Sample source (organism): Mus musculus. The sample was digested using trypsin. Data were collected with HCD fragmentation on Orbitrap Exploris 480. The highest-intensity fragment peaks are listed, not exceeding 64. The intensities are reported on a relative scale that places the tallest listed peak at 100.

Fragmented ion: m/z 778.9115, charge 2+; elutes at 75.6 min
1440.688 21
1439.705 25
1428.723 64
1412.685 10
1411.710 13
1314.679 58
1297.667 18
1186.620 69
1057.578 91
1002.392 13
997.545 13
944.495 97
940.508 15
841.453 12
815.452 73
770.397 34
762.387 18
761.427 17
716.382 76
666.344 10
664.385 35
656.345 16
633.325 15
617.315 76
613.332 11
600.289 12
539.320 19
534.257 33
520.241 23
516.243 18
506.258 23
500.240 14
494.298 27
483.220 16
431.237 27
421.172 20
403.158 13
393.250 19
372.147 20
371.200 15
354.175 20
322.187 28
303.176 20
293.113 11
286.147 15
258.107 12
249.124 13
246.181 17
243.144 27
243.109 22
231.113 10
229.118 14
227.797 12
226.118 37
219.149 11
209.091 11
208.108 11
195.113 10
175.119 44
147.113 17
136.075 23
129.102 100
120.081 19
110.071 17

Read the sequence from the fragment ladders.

Precursor m/z 778.9115 at 2+ works out to 1555.808 Da neutral mass.

For the y series, read from the C-terminus and start from water plus a proton (19.018):
y1 175.119: +156.101 = R
y2 303.176: +128.057 = Q
y3 431.237: +128.061 = Q
y4 617.315: +186.078 = W
y5 716.382: +99.067 = V
y6 815.452: +99.070 = V
y7 944.495: +129.043 = E
y8 1057.578: +113.083 = L/I
y9 1186.620: +129.042 = E
y10 1314.679: +128.059 = Q
y11 1428.723: +114.044 = N
Intact peptide (MH+) less the final y ion: 128.09 = K

b series, N-terminal end first, starting from the mass of a proton (1.007):
b2 243.144: +242.137 = possibly E + L/I, or K + N (order not shown)
b3 371.200: +128.056 = Q
b5 613.332: +242.132 = possibly E + L/I, or K + N (order not shown)
b ion 940.508: +327.176 = a gap (residues unknown)

Spectrum assigned to KNQELEVVWQQR (calc. 1555.811 Da). The steps do not tell L from I, so the letters chosen there are not shown by the ladders.

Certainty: 99%
Peak assignments: 175.12 y1, 303.18 y2, 431.24 y3, 617.32 y4, 716.38 y5, 815.45 y6, 944.50 y7, 1057.58 y8, 1186.62 y9, 1314.68 y10, 1428.72 y11, 243.14 b2, 371.20 b3, 613.33 b5, 940.51 b8, 286.15 y2-17, 600.29 y4-17, 226.12 b2-17, 354.18 b3-17, 483.22 b4-17, 770.40 p-17^2, 229.12 internal-EV, 243.11 internal-NQ, 258.11 internal-QE